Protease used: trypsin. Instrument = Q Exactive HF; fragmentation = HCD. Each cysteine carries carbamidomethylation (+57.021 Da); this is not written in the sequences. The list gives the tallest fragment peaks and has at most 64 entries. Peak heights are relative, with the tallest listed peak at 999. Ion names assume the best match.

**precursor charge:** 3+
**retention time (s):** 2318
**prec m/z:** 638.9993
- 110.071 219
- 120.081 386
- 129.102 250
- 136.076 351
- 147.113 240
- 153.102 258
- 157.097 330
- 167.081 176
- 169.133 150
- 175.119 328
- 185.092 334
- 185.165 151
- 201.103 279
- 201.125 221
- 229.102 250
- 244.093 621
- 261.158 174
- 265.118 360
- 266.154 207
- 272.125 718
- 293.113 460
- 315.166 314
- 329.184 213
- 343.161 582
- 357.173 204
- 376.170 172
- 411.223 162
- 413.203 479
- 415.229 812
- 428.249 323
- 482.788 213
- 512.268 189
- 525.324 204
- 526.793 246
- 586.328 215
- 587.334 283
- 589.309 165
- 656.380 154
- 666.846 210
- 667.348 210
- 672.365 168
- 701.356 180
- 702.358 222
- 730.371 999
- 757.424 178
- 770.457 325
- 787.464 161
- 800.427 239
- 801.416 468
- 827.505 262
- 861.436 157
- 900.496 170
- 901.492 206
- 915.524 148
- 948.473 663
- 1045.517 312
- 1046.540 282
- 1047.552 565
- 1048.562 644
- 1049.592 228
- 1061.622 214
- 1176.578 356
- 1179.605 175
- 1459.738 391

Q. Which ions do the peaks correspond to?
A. {"y(1)": 147.113, "y(2)": 261.158, "y(4)": 415.229, "y(6)": 672.365, "y(7)": 801.416, "y(8)": 948.473, "y(9)": 1047.552, "y(10)": 1176.578, "y(13)": 1459.738, "y(13)++": 730.371, "b(2)": 157.097, "b(3)": 272.125, "b(4)": 343.161, "a(2)": 129.102, "a(4)": 315.166, "int. GDA": 244.093, "int. GDAI": 357.173, "int. PSVE": 413.203, "int. PSVEV": 512.268, "Imm-F": 120.081, "y(9) M+1": 1048.562}

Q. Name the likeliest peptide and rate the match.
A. VGDAIPSVEVFEKEPGNK
Chance of being right: 0.99

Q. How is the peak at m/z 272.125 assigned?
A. At m/z 272.125: b(3), corresponding to the first 3 residues (VGD), charge 1+.